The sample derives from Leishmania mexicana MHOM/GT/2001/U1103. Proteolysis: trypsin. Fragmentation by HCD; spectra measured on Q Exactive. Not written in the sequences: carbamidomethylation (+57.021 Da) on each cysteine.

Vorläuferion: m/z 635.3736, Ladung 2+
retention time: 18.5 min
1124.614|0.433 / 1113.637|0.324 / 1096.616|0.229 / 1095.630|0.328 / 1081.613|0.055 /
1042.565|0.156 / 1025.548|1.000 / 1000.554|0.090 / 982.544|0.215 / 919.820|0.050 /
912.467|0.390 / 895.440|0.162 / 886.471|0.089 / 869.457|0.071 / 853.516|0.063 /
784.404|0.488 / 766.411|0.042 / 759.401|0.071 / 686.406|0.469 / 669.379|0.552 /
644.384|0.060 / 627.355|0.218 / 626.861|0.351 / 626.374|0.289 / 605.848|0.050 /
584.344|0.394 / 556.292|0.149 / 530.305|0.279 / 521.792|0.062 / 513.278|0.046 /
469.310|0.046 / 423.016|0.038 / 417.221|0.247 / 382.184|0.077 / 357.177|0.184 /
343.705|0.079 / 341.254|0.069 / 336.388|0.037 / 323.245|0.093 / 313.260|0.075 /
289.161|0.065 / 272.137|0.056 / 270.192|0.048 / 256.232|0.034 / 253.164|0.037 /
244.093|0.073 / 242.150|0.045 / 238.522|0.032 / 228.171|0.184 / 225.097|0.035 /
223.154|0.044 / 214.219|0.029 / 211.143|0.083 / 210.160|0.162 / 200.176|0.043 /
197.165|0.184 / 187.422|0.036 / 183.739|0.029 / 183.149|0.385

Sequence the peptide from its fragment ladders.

The neutral mass calculated from the precursor m/z 635.3736 and charge 2+ is 1268.733 Da.

y series, read from the C-terminus, starting from water plus a proton (19.018):
y2 289.161: +270.143 = a gap that may be N + R (this step gives no order)
y3 417.221: +128.060 = Q
y5 686.406: +269.185 = a gap that may be L/I + R (this step gives no order)
y? 1042.565: +356.159 = a gap, left open
Whole peptide (MH+) minus the last y ion: 227.17 = a gap that may be K + V (this step gives no order)

Beginning at a proton (1.007), read the b ions from the N-terminus:
b2 228.171: +227.164 = a gap that may be K + V (this step gives no order)
b3 341.254: +113.083 = L/I
b4 469.310: +128.056 = Q
b5 584.344: +115.034 = D
b7 853.516: +269.172 = a gap that may be L/I + R (this step gives no order)
b9 1095.630: +242.114 = a gap that may be E + L/I, or N + Q (this step gives no order)
The gap from the last b ion to the whole peptide (MH+, less water) is 156.10, which corresponds to R

Across the two ladders, b 1095.630 to the complement of y 289.161: 114.04 = N

Combined: <gap 227.164>LQD<gap 269.172>QNR. These steps give only the mass of each gap. Leu and Ile weigh the same, so both are written L.

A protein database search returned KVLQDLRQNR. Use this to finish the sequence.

227.164 = KV (calculated 227.163)
269.172 = LR (calculated 269.185)
Peptide mass: 1268.731 Da (calculated).

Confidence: high
Assignments: 200.176 [a2] | 210.160 [b2-H2O] | 211.143 [b2-NH3] | 228.171 [b2] | 242.150 [int. LQ] | 244.093 [int. QD] | 270.192 [int. LR] | 272.137 [y2-NH3] | 289.161 [y2] | 313.260 [a3] | 323.245 [b3-H2O] | 341.254 [b3] | 343.705 [y5²⁺] | 357.177 [int. LQD] | 417.221 [y3] | 469.310 [b4] | 513.278 [y8-NH3²⁺] | 521.792 [y8²⁺] | 556.292 [y4-NH3] | 584.344 [b5] | 626.374 [parent-H2O²⁺] | 626.861 [parent-NH3²⁺] | 669.379 [y5-NH3] | 686.406 [y5] | 784.404 [y6-NH3] | 853.516 [b7] | 912.467 [y7-NH3] | 1025.548 [y8-NH3] | 1042.565 [y8] | 1095.630 [b9] | 1124.614 [y9-NH3]